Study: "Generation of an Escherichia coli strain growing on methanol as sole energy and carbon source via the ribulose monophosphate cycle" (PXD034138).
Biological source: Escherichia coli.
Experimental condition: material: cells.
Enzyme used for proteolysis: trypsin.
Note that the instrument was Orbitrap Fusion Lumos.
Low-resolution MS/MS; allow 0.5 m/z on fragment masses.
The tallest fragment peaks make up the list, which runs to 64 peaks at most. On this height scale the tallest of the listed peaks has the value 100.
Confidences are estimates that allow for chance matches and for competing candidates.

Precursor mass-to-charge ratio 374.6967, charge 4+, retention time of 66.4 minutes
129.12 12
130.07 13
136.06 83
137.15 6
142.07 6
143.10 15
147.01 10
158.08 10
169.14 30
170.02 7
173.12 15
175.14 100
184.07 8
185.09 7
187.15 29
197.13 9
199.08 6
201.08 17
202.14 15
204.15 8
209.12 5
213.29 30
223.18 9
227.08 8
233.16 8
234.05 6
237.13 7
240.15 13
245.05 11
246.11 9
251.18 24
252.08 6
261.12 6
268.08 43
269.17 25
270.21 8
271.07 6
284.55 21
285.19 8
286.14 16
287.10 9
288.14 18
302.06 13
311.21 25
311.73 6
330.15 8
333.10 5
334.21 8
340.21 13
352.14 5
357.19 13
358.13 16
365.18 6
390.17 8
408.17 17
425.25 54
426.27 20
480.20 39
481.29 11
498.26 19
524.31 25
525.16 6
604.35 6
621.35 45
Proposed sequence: ERPDYDVPVHLR (near certain, 99%)
Modified residues: none
Elemental formula: C66H102N20O20
Monoisotopic mass: 1494.7579 Da
Precursor error: -0.2 ppm
Cleavages seen: 7 of 11
Protein's organism: Escherichia coli
Measured neutral mass: 1494.758 Da
Stretches of unproven order: E1-R2, P3-D4, Y5-V7
Fragment ions: 175.14 (y1); 136.06 (imm(Y)); 425.25 (y3); 621.35 (y5); 480.20 (b4-H2O); 213.29 (y3++); 524.31 (y4); 311.21 (y5++); 426.27 (y3 isotope); 498.26 (b4); 288.14 (y2); 286.14 (b2); 481.29 (b4-H2O isotope); 158.08 (y1-NH3); 365.18 (b3-H2O); 604.35 (y5-NH3); 525.16 (y4 isotope)